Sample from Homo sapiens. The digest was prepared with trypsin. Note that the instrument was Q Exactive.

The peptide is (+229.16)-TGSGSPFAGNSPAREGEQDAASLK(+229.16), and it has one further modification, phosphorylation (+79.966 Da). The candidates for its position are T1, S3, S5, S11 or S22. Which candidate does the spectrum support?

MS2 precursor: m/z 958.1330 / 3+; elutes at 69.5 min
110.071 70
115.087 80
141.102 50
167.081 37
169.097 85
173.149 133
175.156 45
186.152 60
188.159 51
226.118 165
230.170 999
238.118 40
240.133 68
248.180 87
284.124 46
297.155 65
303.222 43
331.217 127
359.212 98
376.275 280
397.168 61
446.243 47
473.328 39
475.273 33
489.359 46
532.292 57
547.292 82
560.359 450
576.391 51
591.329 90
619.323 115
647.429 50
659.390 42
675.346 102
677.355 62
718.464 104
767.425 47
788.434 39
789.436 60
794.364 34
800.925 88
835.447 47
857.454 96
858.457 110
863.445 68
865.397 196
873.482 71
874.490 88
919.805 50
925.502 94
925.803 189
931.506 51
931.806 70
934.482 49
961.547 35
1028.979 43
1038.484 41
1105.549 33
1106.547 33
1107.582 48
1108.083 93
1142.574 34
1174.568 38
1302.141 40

Localized to S11: (+229.16)-TGSGSPFAGNS(+79.97)PAREGEQDAASLK(+229.16). With the modification on S11 there is a fit to b5 at 619.323, b7 at 863.445 and b8 at 934.482; with it on S5 there is not. b4 at 532.292, b5 at 619.323 and b7 at 863.445 can be explained by S11 but not by S3. Compatible with b1 at 331.217, b5 at 619.323 and b7 at 863.445: S11. Not compatible: T1.

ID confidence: 99%
Peak assignments:
mz,ion
230.17,cleaved tag
303.22,a1
331.22,b1
376.28,y1
475.27,b3
489.36,y2
532.29,b4
576.39,y3
591.33,a5
619.32,b5
647.43,y4
718.46,y5
800.93,y13^2+
835.45,a7
863.45,b7
934.48,b8
961.55,y7
1028.98,b19-98^2+
1105.55,b10
1106.55,b10 iso1
1174.57,b11-98